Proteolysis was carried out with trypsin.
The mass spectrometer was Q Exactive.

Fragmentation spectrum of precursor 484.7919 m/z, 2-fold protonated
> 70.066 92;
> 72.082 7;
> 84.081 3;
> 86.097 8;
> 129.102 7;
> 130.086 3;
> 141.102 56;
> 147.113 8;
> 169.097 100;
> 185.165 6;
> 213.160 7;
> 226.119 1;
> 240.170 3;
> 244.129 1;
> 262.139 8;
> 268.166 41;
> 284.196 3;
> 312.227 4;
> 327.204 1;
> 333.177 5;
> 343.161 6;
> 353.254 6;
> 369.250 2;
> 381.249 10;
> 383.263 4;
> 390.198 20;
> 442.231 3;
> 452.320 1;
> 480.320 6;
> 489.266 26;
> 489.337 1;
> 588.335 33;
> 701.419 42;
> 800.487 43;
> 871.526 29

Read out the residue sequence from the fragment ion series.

Charge 2+ and m/z 484.7919 put the neutral mass of the precursor at 967.569 Da.

y fragments, read from the C-terminus, starting with one water and one proton (19.018):
y1 147.113: +128.095 = K
y2 262.139: +115.026 = D
y3 333.177: +71.038 = A
y4 390.198: +57.021 = G
y5 489.266: +99.068 = V
y6 588.335: +99.069 = V
y7 701.419: +113.084 = L/I
y8 800.487: +99.068 = V
y9 871.526: +71.039 = A
Taking the last y ion from MH+ leaves 97.05 = P

b series, N-terminal end first, starting from the mass of a proton (1.007):
b2 169.097: +168.090 = a gap that could be A + P
b3 268.166: +99.069 = V
b4 381.249: +113.083 = L/I
b5 480.320: +99.071 = V

Peptide: PAVIVVGADK | calculated mass: 967.570 Da. The steps do not tell L from I, so the letters chosen there are not shown by the ladders.

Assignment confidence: very strong, 99%
Fragment ions:
imm(P): 70.066
imm(V): 72.082
imm(K-NH3): 84.081
imm(L/I): 86.097
y1-H2O: 129.102
y1-NH3: 130.086
a2: 141.102
y1: 147.113
b2: 169.097
int. VI-CO: 185.165
int. VI: 213.160
a3: 240.170
y2-H2O: 244.129
y2: 262.139
b3: 268.166
int. AVI: 284.196
int. VIV: 312.227
int. VVGA: 327.204
y3: 333.177
int. VGAD: 343.161
a4: 353.254
int. IVVG: 369.250
b4: 381.249
int. AVIV: 383.263
y4: 390.198
a5: 452.320
b5: 480.320
y5: 489.266
y6: 588.335
y7: 701.419
y8: 800.487
y9: 871.526